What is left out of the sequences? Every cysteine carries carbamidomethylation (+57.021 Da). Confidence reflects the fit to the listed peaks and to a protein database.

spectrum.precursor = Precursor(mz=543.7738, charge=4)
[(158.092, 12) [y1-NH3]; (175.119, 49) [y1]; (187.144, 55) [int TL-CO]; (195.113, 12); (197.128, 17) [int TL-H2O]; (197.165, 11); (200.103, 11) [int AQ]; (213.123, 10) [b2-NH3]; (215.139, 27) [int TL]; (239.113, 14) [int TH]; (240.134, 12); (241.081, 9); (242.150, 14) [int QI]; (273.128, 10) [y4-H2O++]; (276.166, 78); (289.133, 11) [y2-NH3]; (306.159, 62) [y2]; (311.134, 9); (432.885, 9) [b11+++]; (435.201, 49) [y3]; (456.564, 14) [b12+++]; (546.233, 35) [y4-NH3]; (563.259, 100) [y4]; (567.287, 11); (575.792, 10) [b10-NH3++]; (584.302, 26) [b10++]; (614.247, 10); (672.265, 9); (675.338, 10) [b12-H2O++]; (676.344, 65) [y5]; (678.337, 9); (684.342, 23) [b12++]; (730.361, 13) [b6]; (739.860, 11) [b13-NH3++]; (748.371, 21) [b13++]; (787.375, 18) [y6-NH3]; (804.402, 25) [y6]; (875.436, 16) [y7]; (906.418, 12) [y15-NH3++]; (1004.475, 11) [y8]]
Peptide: KTLEEEAKTHEAQIQEMR picked at isotope +1 - 0.90
Modified residues: none
Molecular formula: C90H151N27O33S
Bonds covered: 9 of 17
Neutral mass: 2171.066 Da (M+1 peak)

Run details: The sample was prepared from Homo sapiens. Sample conditions: clinical group: rheumatoid arthritis; material: CD14+ monocytes; method: LC-MS/MS Q Exactive. The sample was digested using trypsin. The experiment used HCD for fragmentation.